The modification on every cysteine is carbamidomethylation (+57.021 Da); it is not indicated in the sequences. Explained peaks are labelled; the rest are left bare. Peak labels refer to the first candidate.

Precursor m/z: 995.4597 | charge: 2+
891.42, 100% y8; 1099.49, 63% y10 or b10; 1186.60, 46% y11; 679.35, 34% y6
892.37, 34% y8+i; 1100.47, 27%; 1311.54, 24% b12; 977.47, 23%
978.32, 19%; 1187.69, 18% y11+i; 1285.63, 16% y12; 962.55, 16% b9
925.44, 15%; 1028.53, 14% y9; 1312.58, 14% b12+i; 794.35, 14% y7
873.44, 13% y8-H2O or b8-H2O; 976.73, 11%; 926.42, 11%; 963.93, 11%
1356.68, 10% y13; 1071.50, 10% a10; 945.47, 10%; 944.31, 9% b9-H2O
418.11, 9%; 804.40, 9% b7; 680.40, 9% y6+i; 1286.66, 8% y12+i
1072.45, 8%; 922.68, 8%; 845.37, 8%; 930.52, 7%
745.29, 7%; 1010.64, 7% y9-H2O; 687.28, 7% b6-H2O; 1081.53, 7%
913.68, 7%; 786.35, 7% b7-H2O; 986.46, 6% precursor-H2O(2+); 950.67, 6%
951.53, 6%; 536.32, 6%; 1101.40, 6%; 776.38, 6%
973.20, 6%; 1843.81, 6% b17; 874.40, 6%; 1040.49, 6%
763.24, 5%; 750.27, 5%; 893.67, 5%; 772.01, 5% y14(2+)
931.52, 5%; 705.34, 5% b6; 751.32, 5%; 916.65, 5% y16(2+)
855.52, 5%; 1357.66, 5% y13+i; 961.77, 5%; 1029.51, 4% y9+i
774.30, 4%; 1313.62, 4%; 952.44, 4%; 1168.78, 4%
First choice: TGECWAVSAHPN[Deamidated]GQTFVK
Probability correct: 98%
Formula: C87H128N24O28S | Error: -0.1 ppm | Matched intensity: 64% | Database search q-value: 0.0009 | Source protein: Mannose-6-phosphate isomerase (HNR31_001148, A0A7V9Z5M8) | Position in protein: 35-52 | Order not shown by the fragments: T1-G2, E3-C4, S8-A9, G13-V17

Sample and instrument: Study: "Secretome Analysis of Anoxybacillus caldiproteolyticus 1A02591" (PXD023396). The sample material stems from Thermaerobacillus caldiproteolyticus. Recorded for this sample: strain: 1A02591; material: culture supernatant (secretome); medium: casein medium (0.3% casein, 0.2% yeast extract, artificial seawater, pH 7.5); time: 12 h growth at 55°C; extract: TCA/acetone precipitated proteins, trypsin digest; genome: JAEILW000000000. Protease: trypsin. The fragmentation method was CID, and the measurements were made on LTQ Orbitrap Elite. Fragment tolerance: 0.5 m/z.